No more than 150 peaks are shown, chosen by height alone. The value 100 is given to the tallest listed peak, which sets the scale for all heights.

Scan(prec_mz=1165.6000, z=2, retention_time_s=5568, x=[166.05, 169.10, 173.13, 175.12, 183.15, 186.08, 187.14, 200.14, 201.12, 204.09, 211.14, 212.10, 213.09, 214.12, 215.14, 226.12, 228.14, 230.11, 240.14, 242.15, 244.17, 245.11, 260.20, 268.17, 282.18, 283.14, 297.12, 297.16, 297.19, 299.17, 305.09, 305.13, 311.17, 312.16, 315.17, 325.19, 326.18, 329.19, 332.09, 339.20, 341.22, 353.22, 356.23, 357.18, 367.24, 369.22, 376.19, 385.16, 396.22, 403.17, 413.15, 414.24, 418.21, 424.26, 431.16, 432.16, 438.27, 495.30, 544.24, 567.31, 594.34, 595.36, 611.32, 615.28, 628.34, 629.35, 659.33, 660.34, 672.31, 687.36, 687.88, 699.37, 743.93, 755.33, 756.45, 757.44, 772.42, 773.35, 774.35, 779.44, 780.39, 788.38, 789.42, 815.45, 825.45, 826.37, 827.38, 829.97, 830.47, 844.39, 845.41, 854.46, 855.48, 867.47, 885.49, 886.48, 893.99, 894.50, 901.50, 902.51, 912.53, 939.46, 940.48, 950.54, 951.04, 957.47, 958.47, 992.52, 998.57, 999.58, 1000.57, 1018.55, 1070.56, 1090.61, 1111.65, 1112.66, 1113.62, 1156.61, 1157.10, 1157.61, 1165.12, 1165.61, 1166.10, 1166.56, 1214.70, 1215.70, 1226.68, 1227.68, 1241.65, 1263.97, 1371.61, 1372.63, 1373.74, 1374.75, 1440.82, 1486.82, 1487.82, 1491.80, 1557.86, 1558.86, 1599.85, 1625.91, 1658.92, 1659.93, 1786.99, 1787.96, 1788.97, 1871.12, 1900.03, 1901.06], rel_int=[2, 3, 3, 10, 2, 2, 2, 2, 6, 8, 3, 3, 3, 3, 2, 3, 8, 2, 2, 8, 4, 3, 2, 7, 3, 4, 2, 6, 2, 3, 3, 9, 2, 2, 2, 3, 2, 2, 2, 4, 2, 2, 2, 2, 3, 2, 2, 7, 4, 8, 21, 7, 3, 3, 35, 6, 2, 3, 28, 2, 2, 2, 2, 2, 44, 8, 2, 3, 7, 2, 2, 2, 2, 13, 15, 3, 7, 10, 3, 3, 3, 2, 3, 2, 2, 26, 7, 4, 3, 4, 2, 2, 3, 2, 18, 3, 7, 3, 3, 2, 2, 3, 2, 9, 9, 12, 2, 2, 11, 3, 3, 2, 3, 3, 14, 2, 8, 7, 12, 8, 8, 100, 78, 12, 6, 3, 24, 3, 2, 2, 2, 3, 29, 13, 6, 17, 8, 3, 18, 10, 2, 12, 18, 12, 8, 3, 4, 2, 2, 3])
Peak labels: y1 (175.12); y3 (418.21); y5 (628.34); y6 (756.45); y7 (885.49); y8 (998.57); y9 (1111.65); y10 (1226.68); y11 (1373.74); y12 (1486.82); y12^2 (743.93); y13 (1557.86); y13^2 (779.44); y14 (1658.92); y14^2 (829.97); y15 (1786.99); y15^2 (893.99); y16 (1900.03); y16^2 (950.54); b3 (332.09); b4 (431.16); b5 (544.24); b6 (672.31); b7 (773.35); b8 (844.39); b9 (957.47); y5-NH3 (611.32); y7-H2O (867.47); b4-H2O (413.15); b7-H2O (755.33); b8-H2O (826.37); b9-H2O (939.46); a4 (403.17); p-H2O^2 (1156.61); p-NH3^2 (1157.10); p^2 (1165.61); internal PL-CO (183.15); internal LN-CO (200.14); internal PL (211.14); internal QT-H2O (212.10); internal LN (228.14); internal QT (230.11); internal LQ (242.15); internal PLN (325.19); internal VLQ (341.22); internal LNE (357.18); internal IFD (376.19); internal LQTA (414.24); b4 isotope (432.16); y5 isotope (629.35); b7 isotope (774.35); y14^2 isotope (830.47); y7 isotope (886.48); y15^2 isotope (894.50); y16^2 isotope (951.04); b9 isotope (958.47); y8 isotope (999.58); y9 isotope (1112.66); y10 isotope (1227.68); y11 isotope (1374.75); y12 isotope (1487.82); y13 isotope (1558.86); y14 isotope (1659.93)
Candidate: C(pyrocam)TSVLQTAIFDLIEKPLNER
Certainty: 35%
Not ruled out: n/a

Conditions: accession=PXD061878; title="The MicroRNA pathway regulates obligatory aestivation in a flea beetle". Taxon: Psylliodes chrysocephalus. Conditions of this sample: material: whole body, adult females (pool of 4). The peptides result from digestion with trypsin. MS2 spectra: HCD, acquired on Q Exactive.